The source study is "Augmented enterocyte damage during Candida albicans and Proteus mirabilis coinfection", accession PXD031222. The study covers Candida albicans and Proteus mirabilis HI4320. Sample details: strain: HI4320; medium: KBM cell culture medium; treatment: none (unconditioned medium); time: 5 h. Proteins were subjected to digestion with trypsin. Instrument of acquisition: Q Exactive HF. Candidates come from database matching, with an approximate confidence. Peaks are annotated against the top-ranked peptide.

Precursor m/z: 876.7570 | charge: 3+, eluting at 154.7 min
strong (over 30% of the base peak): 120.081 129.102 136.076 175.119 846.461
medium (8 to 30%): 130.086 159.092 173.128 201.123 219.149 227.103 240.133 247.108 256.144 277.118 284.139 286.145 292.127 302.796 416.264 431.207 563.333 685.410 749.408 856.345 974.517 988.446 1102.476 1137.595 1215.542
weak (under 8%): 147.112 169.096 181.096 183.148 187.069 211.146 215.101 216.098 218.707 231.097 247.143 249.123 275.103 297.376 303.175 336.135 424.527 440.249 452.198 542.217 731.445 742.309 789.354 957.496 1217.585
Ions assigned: {"y6": 846.461, "imm(F)": 120.081, "imm(Y)": 136.076, "y1": 175.119, "b10": 1102.476, "PW internal": 284.139, "a2": 219.149, "FE internal": 277.118, "y5": 749.408, "y4": 563.333, "PWF internal": 431.207, "YQ internal": 292.127, "y7": 974.517, "b11": 1215.542, "b9": 988.446, "y8": 1137.595, "PW-28 internal": 256.144, "imm(W)": 159.092, "y3": 416.264, "FE-28 internal": 249.123, "b2": 247.143, "y7-17": 957.496, "y2": 303.175, "TE internal": 231.097}
Interpretation: VFSSTEHAENIFEYQPWFIQR, probability 0.99
Modified residues: none
Molecular formula: C123H170N30O35
Theoretical neutral mass: 2627.2445 Da
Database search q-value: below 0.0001
Protein match: Ribosome maturation factor RimM (rimM, B4EUW5)
Protein positions: 31-51
Species: Proteus mirabilis
Neutral mass: 2627.249 Da
Residues the ladder does not order: V1-F2, S3-E9, F12-E13